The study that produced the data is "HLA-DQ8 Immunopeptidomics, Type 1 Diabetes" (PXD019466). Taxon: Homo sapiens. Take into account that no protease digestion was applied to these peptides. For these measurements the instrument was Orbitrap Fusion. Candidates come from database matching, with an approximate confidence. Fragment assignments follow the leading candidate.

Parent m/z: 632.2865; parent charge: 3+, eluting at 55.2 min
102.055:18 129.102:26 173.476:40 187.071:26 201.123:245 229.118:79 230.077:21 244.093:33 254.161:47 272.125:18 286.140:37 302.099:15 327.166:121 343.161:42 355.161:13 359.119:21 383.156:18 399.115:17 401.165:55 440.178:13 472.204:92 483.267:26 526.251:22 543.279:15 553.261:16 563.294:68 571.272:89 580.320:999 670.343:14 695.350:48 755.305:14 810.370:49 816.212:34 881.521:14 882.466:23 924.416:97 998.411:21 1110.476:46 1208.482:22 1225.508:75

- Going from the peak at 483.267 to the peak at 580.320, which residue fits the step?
  The gap is 97.053, which matches proline (P), residue mass 97.053.

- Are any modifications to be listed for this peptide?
  No modification to report.

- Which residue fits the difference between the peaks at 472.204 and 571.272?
  For a gap of 99.068, the match is valine (V), with residue mass 99.068.

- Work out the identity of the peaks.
  327.17 -> y3 +PPN, 483.27 -> y4 +R, 580.32 -> y5 +P, 695.35 -> y6 +D, 810.37 -> y7 +D, 924.42 -> y8 +N, 1110.48 -> y10 +GE, 1225.51 -> y11 +D, 229.12 -> b2 +DL, 286.14 -> b3 +G, 401.17 -> b4 +D, 472.20 -> b5 +A, 571.27 -> b6 +V, 670.34 -> b7 +V, 563.29 -> y5-NH3, 1208.48 -> y11-NH3, 383.16 -> b4-H2O, 553.26 -> b6-H2O, 201.12 -> a2, 543.28 -> a6, 187.07 -> int. DA, 230.08 -> int. ND, 244.09 -> int. EN, 254.16 -> int. PR, 272.13 -> int. VDG, 302.10 -> int. DGE, 343.16 -> int. GDAV, 359.12 -> int. END, 102.06 -> imm(E)

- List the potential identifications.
  DLGDAVVDGENDDPRPPN (confidence 0.99)

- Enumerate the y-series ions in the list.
  y3, y4, y5, y6, y7, y8, y10 and y11.

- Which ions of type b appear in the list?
  b2, b3, b4, b5, b6 and b7.